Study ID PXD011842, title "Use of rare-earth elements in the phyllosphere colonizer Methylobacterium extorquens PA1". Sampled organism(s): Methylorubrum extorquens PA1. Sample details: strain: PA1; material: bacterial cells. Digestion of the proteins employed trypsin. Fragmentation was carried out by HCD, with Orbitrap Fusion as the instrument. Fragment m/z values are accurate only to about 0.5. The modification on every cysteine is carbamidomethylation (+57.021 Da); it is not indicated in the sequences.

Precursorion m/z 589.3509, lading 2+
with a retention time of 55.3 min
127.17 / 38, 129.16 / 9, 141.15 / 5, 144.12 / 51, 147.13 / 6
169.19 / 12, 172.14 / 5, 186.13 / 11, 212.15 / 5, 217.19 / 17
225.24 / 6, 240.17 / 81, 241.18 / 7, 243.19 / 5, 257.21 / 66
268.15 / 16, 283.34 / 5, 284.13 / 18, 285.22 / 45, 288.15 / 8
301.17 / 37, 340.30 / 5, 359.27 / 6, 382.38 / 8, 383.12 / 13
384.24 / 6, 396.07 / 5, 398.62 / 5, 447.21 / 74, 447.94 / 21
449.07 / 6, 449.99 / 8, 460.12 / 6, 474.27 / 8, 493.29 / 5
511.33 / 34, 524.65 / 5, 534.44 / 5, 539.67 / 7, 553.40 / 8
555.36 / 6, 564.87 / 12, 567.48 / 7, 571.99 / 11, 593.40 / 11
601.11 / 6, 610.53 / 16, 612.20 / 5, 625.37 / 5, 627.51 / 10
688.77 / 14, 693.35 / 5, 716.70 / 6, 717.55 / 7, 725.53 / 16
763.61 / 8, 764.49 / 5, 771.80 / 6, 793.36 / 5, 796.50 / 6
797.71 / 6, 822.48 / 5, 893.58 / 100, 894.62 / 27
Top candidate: K(+43.01)LPADVPLPGK
Confidence in the match: 70%
Other contenders: (+43.01)-KLPADVPLPGK (20%)
Positional isomers that this scan does not fully resolve.
Protein: Large ribosomal subunit protein uL3 (rplC, A9W4Q1) | Position in protein: 211-221
Peak labels, assuming the first:
893.58: y9
447.21: y9^2+
257.21: a2
144.12: a1
285.22: b2
301.17: y3
511.33: y5
894.62: y9 isotope
284.13: y3-NH3
610.53: y6
725.53: y7
268.15: b2-NH3
593.40: y6-NH3
186.13: y2-H2O
129.16: y1-H2O
382.38: b3
796.50: y8
147.13: y1
764.49: b7